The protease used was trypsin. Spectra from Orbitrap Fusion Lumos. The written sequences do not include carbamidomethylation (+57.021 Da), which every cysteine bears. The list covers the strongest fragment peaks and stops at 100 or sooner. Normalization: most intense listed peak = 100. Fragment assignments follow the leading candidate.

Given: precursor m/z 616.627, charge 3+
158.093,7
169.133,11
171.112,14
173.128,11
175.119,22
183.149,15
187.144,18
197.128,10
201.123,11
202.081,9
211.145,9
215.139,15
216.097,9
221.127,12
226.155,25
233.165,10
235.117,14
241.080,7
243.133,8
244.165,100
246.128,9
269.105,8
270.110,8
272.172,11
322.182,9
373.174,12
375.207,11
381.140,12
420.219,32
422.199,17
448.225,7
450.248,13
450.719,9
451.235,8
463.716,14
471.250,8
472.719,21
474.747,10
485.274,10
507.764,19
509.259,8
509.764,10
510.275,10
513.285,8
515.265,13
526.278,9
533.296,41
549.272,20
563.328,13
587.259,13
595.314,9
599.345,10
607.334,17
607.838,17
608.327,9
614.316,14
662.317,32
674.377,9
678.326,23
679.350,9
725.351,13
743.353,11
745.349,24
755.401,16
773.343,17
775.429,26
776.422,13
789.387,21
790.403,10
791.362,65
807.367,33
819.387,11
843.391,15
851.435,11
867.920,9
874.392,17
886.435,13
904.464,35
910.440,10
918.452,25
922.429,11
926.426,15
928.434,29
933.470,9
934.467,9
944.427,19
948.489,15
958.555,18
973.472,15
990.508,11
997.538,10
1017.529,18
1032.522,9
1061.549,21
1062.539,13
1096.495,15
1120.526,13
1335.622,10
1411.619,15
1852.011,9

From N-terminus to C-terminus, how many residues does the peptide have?
Number of residues: 16.

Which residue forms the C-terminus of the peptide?
Lysine (K).

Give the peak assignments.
[(226.16, "y2-18"), (244.17, "y2"), (375.21, "y3"), (422.20, "b7(2+)"), (463.72, "b8-18(2+)"), (472.72, "b8(2+)"), (509.26, "b4-17"), (515.27, "y5-18"), (526.28, "b4"), (662.32, "y6"), (773.34, "y7-18"), (791.36, "y7"), (843.39, "b7"), (886.44, "y8-18"), (926.43, "b8-18"), (944.43, "b8"), (1120.53, "y10")]

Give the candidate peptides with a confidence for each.
KLM(+15.99)HMADTIEEGTMPK
Est. probability: 90%
Alternative assignments: KLMHM(+15.99)ADTIEEGTMPK (5%)

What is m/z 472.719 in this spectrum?
m/z 472.719 is due to b8(2+), that is, the first 8 residues (KLMHMADT), charge 2+.

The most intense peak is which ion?
At m/z 244.165: y2, corresponding to the last 2 residues (PK), charge 1+.

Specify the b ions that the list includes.
b4, b7 and b8.